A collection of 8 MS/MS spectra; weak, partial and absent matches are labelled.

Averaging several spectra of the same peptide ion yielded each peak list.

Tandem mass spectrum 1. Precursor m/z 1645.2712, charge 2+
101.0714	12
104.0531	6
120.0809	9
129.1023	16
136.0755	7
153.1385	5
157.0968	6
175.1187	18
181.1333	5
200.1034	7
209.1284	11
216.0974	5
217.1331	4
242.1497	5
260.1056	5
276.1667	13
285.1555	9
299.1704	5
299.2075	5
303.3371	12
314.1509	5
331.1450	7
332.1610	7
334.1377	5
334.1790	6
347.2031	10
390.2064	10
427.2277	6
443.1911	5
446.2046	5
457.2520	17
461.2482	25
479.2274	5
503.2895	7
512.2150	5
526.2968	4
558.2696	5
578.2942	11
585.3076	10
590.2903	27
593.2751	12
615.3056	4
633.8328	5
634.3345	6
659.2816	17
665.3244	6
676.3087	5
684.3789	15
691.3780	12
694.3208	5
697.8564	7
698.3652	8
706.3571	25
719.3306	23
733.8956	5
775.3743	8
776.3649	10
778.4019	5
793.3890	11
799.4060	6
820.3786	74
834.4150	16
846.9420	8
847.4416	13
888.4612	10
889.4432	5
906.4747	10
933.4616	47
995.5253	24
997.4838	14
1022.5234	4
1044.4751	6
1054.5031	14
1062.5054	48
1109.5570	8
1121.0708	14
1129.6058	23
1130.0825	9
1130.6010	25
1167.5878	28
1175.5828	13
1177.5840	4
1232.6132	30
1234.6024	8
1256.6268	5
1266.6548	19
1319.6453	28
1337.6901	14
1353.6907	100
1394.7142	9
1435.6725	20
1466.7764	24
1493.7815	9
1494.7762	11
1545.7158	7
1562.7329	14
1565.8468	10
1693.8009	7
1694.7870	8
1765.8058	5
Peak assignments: 175.1187 -> y1 +R | 276.1667 -> y2 +T | 347.2031 -> y3 +A | 461.2482 -> y4 +N | 590.2903 -> y5 +E | 719.3306 -> y6 +E | 820.3786 -> y7 +T | 933.4616 -> y8 +I | 1062.5054 -> y9 +E | 1175.5828 -> y10 +L | 1232.6132 -> y11 +G | 1319.6453 -> y12 +S | 1562.7329 -> y14 +QD | 285.1555 -> int GVQ | 299.1704 -> int VQA | 334.1377 -> int DAF | 334.1790 -> int YGI | 446.2046 -> int VQAM(ox) | 101.0714 -> Q immonium | 104.0531 -> M immonium | 120.0809 -> F immonium | 136.0755 -> Y immonium
Call: M(ox)DAFIQYGIVAGVQAM(ox)QDSGLEITEENATR
How sure: 90%

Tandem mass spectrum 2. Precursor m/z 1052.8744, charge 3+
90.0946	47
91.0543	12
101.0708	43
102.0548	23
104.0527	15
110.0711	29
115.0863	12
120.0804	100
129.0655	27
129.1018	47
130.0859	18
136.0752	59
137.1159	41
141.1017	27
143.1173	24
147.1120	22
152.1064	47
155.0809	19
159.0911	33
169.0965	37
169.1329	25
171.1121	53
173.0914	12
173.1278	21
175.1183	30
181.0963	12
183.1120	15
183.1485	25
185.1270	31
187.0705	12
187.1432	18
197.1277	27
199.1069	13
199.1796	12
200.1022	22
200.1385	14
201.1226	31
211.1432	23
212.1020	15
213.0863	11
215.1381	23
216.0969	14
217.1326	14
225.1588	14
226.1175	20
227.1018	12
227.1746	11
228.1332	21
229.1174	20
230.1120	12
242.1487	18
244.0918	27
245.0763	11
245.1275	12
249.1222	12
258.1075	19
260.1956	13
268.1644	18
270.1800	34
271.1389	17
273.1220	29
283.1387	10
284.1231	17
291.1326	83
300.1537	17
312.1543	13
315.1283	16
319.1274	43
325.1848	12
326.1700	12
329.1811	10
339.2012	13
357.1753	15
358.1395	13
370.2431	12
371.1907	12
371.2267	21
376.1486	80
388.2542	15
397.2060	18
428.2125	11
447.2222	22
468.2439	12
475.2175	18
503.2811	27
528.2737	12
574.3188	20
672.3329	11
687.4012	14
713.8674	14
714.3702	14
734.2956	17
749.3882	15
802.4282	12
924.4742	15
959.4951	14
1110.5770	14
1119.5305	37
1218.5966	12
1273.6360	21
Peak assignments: 175.1183 -> y1 +R | 924.4742 -> y8 | 1110.5770 -> y10 +SV | 1273.6360 -> y11 +Y | 102.0548 -> E immonium | 120.0804 -> F immonium | 136.0752 -> Y immonium
Call: VR(+10)EAAEILAKDYGVGSDVYSVTSFTELAR
How sure: 60%
Alternative assignments: another sequence or form [40%]

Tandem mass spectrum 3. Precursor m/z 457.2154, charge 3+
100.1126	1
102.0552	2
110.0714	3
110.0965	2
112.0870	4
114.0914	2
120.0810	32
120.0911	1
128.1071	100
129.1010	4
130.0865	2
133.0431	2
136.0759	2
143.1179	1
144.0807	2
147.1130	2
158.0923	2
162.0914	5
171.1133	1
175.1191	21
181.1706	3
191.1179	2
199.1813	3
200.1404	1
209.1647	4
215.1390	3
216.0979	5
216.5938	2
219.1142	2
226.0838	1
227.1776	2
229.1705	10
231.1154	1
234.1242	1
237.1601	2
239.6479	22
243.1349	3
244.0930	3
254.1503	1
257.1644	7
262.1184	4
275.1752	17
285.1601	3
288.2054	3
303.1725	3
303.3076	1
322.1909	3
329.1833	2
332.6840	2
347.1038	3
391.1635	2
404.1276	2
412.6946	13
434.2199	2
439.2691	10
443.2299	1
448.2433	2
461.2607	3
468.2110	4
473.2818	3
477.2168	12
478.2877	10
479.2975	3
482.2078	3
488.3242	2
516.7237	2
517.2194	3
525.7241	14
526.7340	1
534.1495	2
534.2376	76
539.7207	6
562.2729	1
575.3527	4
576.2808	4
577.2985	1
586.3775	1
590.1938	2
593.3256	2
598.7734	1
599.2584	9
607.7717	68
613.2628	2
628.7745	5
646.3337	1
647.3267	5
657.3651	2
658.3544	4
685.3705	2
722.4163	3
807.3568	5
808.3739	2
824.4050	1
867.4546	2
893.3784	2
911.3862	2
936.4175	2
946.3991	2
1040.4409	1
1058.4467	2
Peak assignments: 175.1191 -> y1 +R | 478.2877 -> y3 +FR | 239.6479 -> y3++ | 332.6840 -> y5++ +AD | 412.6946 -> y6++ +C(cam) | 477.2168 -> y7++ +E | 534.2376 -> y8++ +N | 607.7717 -> y9++ +F | 303.1725 -> b2 +(ac)-LF | 158.0923 -> y1-NH3 | 461.2607 -> y3-NH3 | 576.2808 -> y4-NH3 | 646.3337 -> y5-H2O | 647.3267 -> y5-NH3 | 807.3568 -> y6-NH3 | 468.2110 -> y7-H2O++ | 525.7241 -> y8-NH3++ | 598.7734 -> y9-H2O++ | 599.2584 -> y9-NH3++ | 285.1601 -> b2-H2O | 128.1071 -> a1 | 275.1752 -> a2 | 216.0979 -> int NE-CO | 226.0838 -> int NE-H2O | 234.1242 -> int FN-CO | 244.0930 -> int NE | 262.1184 -> int FN | 347.1038 -> int C(cam)AD | 391.1635 -> int FNE | 404.1276 -> int NEC(cam) | 102.0552 -> E immonium | 112.0870 -> R-NH3 immonium | 120.0810 -> F immonium | 133.0431 -> C(cam) immonium | 479.2975 -> y3 13C | 808.3739 -> y6-NH3 13C
Call: (ac)-LFNEC(cam)ADFRR
How sure: 99%

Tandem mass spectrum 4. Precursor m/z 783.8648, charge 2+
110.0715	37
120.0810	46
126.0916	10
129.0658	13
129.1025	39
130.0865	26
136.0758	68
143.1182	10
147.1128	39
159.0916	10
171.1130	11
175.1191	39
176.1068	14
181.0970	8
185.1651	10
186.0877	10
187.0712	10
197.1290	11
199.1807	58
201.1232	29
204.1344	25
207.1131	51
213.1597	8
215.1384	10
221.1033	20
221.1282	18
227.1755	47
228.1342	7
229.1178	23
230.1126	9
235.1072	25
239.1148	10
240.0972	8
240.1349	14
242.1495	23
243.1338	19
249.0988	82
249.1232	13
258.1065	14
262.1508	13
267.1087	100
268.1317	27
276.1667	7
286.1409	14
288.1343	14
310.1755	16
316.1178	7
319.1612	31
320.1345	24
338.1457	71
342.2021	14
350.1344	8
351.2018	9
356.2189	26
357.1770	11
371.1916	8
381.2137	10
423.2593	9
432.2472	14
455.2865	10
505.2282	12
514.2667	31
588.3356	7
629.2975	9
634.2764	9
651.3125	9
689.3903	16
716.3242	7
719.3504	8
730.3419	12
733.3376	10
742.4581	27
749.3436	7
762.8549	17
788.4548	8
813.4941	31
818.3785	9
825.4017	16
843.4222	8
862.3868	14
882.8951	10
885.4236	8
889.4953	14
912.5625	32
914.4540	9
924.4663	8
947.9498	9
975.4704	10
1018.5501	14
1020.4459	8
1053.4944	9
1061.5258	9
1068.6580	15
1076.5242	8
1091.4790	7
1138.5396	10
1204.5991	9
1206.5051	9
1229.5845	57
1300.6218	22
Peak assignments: 147.1128 -> y1 +K | 351.2018 -> y3 +GF | 514.2667 -> y4 +Y | 629.2975 -> y5 +D | 730.3419 -> y6 +T | 843.4222 -> y7 +L | 914.4540 -> y8 +A | 1229.5845 -> y10 +PW(diox) | 1300.6218 -> y11 +A | 719.3504 -> y12++ +H | 267.1087 -> b2 +EH | 338.1457 -> b3 +A | 129.1025 -> y1-H2O | 130.0865 -> y1-NH3 | 276.1667 -> y2-H2O | 249.0988 -> b2-H2O | 320.1345 -> b3-H2O | 239.1148 -> a2 | 716.3242 -> int PW(diox)ALTD | 110.0715 -> H immonium | 120.0810 -> F immonium | 136.0758 -> Y immonium | 159.0916 -> W immonium
Call: EHAPW(diox)ALTDYGFK
How sure: 99%

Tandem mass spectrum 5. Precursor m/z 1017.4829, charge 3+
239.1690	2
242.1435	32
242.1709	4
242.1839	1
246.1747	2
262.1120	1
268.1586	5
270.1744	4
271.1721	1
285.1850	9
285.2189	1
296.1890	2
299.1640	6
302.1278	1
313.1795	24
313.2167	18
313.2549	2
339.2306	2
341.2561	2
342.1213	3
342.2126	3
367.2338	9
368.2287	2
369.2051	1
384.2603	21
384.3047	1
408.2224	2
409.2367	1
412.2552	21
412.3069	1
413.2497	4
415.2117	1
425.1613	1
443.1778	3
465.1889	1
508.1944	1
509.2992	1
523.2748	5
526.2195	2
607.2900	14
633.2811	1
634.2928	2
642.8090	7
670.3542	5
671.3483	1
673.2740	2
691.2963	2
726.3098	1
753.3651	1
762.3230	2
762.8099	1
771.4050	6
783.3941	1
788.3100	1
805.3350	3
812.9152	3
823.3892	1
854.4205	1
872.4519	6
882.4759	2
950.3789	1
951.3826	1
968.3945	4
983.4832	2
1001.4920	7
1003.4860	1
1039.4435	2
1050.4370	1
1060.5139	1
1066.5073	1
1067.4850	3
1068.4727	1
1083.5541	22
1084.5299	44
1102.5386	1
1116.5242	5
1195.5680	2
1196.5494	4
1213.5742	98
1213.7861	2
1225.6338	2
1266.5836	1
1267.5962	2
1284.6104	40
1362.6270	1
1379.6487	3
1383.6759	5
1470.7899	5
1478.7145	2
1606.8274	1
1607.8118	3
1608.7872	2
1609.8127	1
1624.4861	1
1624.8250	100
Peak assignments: 670.3542 -> y5 | 771.4050 -> y6 +T | 872.4519 -> y7 +T | 1001.4920 -> y8 +E | 1116.5242 -> y9 +D | 1213.5742 -> y10 +P | 607.2900 -> y10++ | 1284.6104 -> y11 +A | 642.8090 -> y11++ | 1383.6759 -> y12 +V | 1624.8250 -> y15 +AGL | 812.9152 -> y15++ | 465.1889 -> b4 | 983.4832 -> y8-H2O | 1195.5680 -> y10-H2O | 1196.5494 -> y10-NH3 | 1267.5962 -> y11-NH3 | 634.2928 -> y11-NH3++ | 1606.8274 -> y15-H2O | 1607.8118 -> y15-NH3 | 1362.6270 -> b13-CH4SO | 271.1721 -> int AKA | 443.1778 -> int PDET | 691.2963 -> int PDETTF | 671.3483 -> y5 13C
Call: M(ox)TLCNM(ox)AIEMGAKAGLVAPDETTFNYVK
How sure: 65%
Alternative assignments: MTLCNM(ox)AIEM(ox)GAKAGLVAPDETTFNYVK [20%]; M(ox)TLCNMAIEM(ox)GAKAGLVAPDETTFNYVK [15%]
Positional isomers that this scan does not fully resolve.

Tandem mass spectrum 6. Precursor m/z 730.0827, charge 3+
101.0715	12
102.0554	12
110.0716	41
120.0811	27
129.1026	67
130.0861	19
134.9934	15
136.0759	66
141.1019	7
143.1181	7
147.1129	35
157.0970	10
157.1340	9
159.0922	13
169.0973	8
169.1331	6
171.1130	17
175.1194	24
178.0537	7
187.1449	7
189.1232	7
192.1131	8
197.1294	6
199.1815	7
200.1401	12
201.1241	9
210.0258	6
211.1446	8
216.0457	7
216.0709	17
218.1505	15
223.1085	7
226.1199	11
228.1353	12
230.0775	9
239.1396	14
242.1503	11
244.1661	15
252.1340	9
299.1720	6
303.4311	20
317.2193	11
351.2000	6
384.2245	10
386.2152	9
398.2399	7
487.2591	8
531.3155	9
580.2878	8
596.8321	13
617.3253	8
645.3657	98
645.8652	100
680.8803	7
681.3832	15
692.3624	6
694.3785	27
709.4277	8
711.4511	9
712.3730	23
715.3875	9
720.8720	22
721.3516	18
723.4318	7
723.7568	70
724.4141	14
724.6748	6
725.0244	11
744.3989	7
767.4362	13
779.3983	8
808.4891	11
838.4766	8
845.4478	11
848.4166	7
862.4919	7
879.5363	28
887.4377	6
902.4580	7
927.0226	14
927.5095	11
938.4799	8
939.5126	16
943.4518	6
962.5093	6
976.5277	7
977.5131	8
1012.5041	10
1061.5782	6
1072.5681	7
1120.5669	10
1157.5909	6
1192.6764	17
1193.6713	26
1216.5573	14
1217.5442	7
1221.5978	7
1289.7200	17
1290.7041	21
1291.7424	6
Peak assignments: 147.1129 -> y1 +K | 218.1505 -> y2 +A | 317.2193 -> y3 +V | 531.3155 -> y5 +VD | 767.4362 -> y7 +HV | 384.2245 -> y7++ | 838.4766 -> y8 +A | 939.5126 -> y9 +T | 1192.6764 -> y12 +PGV | 596.8321 -> y12++ | 1289.7200 -> y13 +P | 645.3657 -> y13++ | 680.8803 -> y14++ +A | 129.1026 -> y1-H2O | 130.0861 -> y1-NH3 | 200.1401 -> y2-H2O | 201.1241 -> y2-NH3 | 927.5095 -> b18-H2O++ | 724.4141 -> p-NH3+++ | 252.1340 -> int PPG | 299.1720 -> int QVA | 351.2000 -> int PPGV | 101.0715 -> Q immonium | 110.0716 -> H immonium | 645.8652 -> y13++ 13C | 1290.7041 -> y13 13C
Call: K(co2)TLLTQVAPPGVTAHVVDVAK
How sure: 99%

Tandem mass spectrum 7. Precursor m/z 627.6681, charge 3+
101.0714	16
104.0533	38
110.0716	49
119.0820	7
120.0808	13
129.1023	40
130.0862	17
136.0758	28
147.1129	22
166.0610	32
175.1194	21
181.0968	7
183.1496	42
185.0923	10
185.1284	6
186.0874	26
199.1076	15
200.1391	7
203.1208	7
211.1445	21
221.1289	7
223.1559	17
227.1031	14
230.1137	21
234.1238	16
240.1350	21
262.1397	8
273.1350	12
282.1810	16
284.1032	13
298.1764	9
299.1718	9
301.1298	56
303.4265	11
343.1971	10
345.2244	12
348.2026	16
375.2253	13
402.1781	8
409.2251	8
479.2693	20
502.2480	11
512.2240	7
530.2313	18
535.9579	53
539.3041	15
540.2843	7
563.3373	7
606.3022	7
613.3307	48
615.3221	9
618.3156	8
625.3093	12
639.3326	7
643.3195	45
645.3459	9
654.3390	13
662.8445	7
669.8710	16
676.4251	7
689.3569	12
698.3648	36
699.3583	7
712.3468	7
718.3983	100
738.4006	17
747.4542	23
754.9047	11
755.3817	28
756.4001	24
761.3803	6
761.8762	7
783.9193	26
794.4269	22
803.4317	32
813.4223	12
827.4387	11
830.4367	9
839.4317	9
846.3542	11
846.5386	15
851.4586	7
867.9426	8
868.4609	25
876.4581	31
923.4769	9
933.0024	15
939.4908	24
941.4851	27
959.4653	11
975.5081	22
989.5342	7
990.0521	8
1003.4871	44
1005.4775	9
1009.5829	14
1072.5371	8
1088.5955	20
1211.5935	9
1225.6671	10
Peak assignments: 147.1129 -> y1 +K | 262.1397 -> y2 +D | 375.2253 -> y3 +L | 975.5081 -> y8 | 1088.5955 -> y9 +I | 613.3307 -> y10++ +H | 669.8710 -> y11++ +L | 718.3983 -> y12++ +P | 299.1718 -> b3 +LGQ | 867.9426 -> b15++ | 129.1023 -> y1-H2O | 130.0862 -> y1-NH3 | 348.2026 -> int PLH | 101.0714 -> Q immonium | 104.0533 -> M immonium | 110.0716 -> H immonium
Call: LGQM(ox)PLHISLREDLDK
How sure: 99%

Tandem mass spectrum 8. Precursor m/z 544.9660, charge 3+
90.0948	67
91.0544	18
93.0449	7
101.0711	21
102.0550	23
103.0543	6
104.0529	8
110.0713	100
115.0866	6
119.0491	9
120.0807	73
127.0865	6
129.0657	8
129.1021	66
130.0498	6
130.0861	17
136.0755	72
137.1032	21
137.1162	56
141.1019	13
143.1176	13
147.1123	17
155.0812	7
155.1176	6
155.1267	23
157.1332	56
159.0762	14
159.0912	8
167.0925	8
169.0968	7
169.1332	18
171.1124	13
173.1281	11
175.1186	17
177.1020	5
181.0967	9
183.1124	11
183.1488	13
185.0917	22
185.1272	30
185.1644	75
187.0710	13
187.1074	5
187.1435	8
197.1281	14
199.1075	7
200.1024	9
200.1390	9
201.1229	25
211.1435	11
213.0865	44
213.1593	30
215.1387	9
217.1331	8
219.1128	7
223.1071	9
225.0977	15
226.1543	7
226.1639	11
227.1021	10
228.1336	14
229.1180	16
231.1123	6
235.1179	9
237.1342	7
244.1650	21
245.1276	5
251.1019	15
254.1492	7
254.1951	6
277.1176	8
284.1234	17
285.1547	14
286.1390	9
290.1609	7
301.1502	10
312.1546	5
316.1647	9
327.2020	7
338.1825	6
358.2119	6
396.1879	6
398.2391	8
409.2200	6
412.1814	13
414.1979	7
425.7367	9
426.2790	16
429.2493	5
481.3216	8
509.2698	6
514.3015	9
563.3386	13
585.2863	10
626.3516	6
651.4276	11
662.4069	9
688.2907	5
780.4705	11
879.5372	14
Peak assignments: 155.1267 -> y1 +K(+8) | 226.1639 -> y2 +A | 426.2790 -> y4 +SL | 563.3386 -> y5 +H | 662.4069 -> y6 +V | 185.1272 -> b2 +AL | 137.1162 -> y1-H2O | 157.1332 -> a2 | 284.1234 -> int PDA | 338.1825 -> int HSL | 409.2200 -> int HSLA | 412.1814 -> int PDAQ | 688.2907 -> int PDAQFE | 101.0711 -> Q immonium | 102.0550 -> E immonium | 110.0713 -> H immonium | 120.0807 -> F immonium
Call: ALPDAQFEVVHSLAK(+8)
How sure: 90%

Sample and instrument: The sample originates from Escherichia coli. The fragments were produced by HCD.